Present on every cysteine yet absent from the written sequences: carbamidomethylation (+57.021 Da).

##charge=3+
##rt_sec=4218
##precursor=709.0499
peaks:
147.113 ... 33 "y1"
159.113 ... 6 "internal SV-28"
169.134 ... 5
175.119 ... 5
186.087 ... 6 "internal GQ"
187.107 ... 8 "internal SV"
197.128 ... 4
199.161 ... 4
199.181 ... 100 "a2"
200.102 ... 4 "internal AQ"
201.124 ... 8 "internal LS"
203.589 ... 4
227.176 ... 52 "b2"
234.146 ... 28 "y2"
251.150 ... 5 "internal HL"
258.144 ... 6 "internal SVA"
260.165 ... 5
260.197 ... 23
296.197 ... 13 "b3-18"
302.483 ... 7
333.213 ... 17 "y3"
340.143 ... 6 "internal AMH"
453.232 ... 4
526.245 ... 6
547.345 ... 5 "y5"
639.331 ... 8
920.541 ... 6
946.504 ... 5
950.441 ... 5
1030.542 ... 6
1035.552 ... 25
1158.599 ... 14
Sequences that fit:
#1 ILSVAMHLAQDGQDVTIVSK [90%]
Modified residues: none
Error: +1.4 ppm
Neutral mass: 2124.128 Da
Order taken from the database: S3-V15, T16-I17

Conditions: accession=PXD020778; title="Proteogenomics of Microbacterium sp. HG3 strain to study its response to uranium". This one is from Microbacterium sp. Recorded for this sample: strain: HG3. Digest: trypsin. The experiment used Q Exactive HF as its mass spectrometer.